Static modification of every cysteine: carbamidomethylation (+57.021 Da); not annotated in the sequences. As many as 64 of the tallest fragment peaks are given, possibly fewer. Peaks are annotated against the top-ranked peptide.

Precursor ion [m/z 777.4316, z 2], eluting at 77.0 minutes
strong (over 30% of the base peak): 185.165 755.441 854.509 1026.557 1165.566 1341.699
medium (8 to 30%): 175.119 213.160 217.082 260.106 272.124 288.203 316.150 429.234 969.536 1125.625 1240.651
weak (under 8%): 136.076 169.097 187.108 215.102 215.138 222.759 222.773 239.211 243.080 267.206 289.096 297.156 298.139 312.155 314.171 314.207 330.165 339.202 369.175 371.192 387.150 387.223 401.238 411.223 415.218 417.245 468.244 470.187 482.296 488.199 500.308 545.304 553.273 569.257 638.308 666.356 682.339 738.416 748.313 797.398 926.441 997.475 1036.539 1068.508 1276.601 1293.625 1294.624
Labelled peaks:
m/z 175.119: y1 +R
m/z 288.203: y2 +I
m/z 417.245: y3 +E
m/z 545.304: y4 +Q
m/z 755.441: y6 +PI
m/z 854.509: y7 +V
m/z 969.536: y8 +D
m/z 1026.557: y9 +G
m/z 1125.625: y10 +V
m/z 1240.651: y11 +D
m/z 1341.699: y12 +T
m/z 213.160: b2 +VL
m/z 314.207: b3 +T
m/z 429.234: b4 +D
m/z 738.416: y6-NH3
m/z 411.223: b4-H2O
m/z 682.339: b7-H2O
m/z 185.165: a2
m/z 401.238: a4
m/z 187.108: int DV-CO
m/z 215.102: int DV
m/z 215.138: int LT
m/z 217.082: int TD
m/z 272.124: int DVG
m/z 298.139: int TDV-H2O
m/z 312.155: int DVP
m/z 316.150: int TDV
m/z 330.165: int LTD
m/z 339.202: int PIQ
m/z 369.175: int GDVP
m/z 371.192: int IQE
m/z 387.150: int DVGD
m/z 468.244: int PIQE
Best candidate: VLTDVGDVPIQEIR (confidence 99%)
Modified residues: none | Formula: C68H116N18O23 | Share of listed intensity explained: 78% | Backbone bonds with an ion: 11 of 13 | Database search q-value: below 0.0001 | Protein match: arginase (KK1_021165, A0A151UC60) | Protein's organism: Cajanus cajan | Observed mass: 1552.849 Da | Order taken from the database: V1-L2, P9-I10

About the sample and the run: The sample was sourced from Cajanus cajan. Leaf protein extraction, FASP digestion with trypsin, C18 stage-tip cleanup, LC-MS/MS on Q Exactive HF. The digest was prepared with trypsin. Instrument used: Q Exactive HF.